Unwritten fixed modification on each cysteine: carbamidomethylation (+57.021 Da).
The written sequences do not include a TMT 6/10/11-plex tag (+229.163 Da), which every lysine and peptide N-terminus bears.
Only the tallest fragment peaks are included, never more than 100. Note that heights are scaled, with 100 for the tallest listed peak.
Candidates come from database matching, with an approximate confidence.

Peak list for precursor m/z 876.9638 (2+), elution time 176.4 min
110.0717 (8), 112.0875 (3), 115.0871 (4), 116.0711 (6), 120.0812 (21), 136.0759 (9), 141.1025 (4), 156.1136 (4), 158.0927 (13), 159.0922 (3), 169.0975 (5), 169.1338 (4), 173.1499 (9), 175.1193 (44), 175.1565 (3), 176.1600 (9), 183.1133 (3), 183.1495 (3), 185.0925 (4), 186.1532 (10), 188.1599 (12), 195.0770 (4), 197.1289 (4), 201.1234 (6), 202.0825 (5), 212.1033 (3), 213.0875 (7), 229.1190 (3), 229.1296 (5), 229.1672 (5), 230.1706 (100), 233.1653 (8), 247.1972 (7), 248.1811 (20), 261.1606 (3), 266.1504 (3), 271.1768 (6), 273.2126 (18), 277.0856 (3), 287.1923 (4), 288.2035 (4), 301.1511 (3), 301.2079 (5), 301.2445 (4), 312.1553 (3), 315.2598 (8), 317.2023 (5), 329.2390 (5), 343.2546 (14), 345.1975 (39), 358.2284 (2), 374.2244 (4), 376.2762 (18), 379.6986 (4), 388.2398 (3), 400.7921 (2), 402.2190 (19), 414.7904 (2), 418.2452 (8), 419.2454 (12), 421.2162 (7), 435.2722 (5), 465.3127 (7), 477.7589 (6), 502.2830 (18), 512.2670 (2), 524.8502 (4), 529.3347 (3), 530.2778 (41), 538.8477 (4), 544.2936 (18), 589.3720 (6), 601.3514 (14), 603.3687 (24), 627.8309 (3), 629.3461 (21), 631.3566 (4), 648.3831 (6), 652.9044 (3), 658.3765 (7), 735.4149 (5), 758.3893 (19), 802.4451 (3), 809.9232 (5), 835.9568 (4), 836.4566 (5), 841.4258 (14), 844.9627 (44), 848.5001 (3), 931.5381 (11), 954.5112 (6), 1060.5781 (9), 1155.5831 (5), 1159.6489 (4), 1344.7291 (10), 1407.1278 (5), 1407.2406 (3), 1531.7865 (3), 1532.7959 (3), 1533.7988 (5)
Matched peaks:
y1 +R	175.1193
y2 +L	288.2035
y3 +F	435.2722
y5 +NV	648.3831
y6 +S	735.4149
y7 +L	848.5001
b1 +D	345.1975
b2 +G	402.2190
b3 +Q	530.2778
b4 +V	629.3461
b5 +E	758.3893
y1-NH3	158.0927
y2-NH3	271.1768
y3-NH3	418.2452
y5-NH3	631.3566
y8-CH4SO	931.5381
y9-CH4SO	1060.5781
y10-CH4SO	1159.6489
y12-CH4SO	1344.7291
b3-H2O	512.2670
b6-CH4SO	841.4258
b7-CH4SO	954.5112
b9-CH4SO	1155.5831
a1	317.2023
a2	374.2244
a3	502.2830
a4	601.3514
prec-CH4SO 2+	844.9627
int. SNV	301.1511
R-NH3 immonium	112.0875
F immonium	120.0812
cleaved tag	230.1706
Candidates, best first:
- DGQVEM(+15.99)LSNVFLR | confident, 99%
Calculated mass: 1751.9079 Da
Explained intensity: 55%
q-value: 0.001
Protein's organism: Emiliania huxleyi
Neutral mass: 1751.913 Da
Residues the ladder does not order: N9-V10

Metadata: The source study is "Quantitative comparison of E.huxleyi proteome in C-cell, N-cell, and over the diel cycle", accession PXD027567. The sample analysed here came from Emiliania huxleyi. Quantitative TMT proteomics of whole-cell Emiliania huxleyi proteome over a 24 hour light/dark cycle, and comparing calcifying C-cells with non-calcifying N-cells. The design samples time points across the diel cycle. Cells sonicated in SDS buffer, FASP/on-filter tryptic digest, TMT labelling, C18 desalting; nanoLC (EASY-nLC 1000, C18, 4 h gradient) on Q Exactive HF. Peptides were produced with trypsin as the protease. The mass spectrometer used was Q Exactive HF, with HCD as the fragmentation method.